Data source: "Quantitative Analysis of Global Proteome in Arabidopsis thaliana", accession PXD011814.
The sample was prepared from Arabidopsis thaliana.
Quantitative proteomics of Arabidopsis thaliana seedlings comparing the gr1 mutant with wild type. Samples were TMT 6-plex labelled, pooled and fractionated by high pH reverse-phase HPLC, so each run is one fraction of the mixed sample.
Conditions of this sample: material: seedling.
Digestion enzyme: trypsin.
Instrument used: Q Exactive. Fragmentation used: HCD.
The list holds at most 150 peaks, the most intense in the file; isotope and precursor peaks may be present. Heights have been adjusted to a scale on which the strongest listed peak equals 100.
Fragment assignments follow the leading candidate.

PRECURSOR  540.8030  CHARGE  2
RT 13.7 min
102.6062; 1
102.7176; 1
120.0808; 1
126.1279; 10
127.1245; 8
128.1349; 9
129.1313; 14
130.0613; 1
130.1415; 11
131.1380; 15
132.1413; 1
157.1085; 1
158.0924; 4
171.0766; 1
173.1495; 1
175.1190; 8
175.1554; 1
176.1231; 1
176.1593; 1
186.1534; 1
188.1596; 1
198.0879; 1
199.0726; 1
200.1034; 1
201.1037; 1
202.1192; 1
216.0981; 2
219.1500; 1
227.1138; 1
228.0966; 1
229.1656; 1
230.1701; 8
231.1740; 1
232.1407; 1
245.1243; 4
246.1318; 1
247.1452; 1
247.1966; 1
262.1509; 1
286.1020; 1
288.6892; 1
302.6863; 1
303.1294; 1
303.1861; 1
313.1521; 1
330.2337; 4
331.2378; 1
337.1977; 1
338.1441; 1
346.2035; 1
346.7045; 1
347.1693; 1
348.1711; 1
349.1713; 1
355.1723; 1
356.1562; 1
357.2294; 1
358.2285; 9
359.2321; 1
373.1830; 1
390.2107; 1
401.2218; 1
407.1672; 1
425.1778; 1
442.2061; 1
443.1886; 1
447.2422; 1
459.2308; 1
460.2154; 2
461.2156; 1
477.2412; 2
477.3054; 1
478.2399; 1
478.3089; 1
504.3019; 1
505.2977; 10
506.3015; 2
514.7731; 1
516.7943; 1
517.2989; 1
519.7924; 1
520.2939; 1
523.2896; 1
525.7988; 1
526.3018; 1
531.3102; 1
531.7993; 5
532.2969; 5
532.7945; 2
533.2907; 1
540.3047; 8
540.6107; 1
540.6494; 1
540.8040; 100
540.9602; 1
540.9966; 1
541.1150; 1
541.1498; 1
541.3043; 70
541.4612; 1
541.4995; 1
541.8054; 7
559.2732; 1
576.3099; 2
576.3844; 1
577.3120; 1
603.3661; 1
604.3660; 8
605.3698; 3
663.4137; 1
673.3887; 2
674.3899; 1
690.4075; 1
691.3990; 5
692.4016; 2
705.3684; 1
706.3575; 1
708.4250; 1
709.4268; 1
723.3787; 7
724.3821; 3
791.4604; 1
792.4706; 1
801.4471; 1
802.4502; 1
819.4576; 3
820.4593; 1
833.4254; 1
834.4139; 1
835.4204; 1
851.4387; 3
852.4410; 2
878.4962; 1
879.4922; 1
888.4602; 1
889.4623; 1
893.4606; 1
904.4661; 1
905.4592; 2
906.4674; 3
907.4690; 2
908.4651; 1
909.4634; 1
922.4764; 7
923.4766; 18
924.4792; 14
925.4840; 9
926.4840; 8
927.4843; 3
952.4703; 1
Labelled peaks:
mz,ion
175.12,y1
262.15,y2
390.21,y3
477.24,y4
576.31,y5
723.38,y6
358.23,b1
505.30,b2
604.37,b3
691.40,b4
819.46,b5
157.11,y1-H2O
158.09,y1-NH3
245.12,y2-NH3
373.18,y3-NH3
459.23,y4-H2O
460.22,y4-NH3
705.37,y6-H2O
706.36,y6-NH3
673.39,b4-H2O
801.45,b5-H2O
330.23,a1
477.31,a2
791.46,a5
531.80,p-H2O++
540.80,p++
198.09,internal SQ-H2O
216.10,internal SQ
219.15,internal FV-CO
247.15,internal FV
303.13,internal SQS
120.08,Imm-F
230.17,intact tag
126.13,reporter ion
127.12,reporter ion
128.13,reporter ion
129.13,reporter ion
130.14,reporter ion
131.14,reporter ion
132.14,reporter ion M+1
176.12,y1 M+1
231.17,intact tag M+1
331.24,a1 M+1
359.23,b1 M+1
461.22,y4-NH3 M+1
478.24,y4 M+1
478.31,a2 M+1
506.30,b2 M+1
532.30,p-H2O++ M+1
532.79,p-H2O++ M+2
577.31,y5 M+1
605.37,b3 M+1
674.39,b4-H2O M+1
692.40,b4 M+1
724.38,y6 M+1
792.47,a5 M+1
802.45,b5-H2O M+1
820.46,b5 M+1
Match: [TMT6plex]-QFVSQSR
Probability: 99%
Close rivals: nothing close
Theoretical neutral mass: 1079.5926 Da; Mass error: -1.1 ppm; Bonds covered: 6 of 6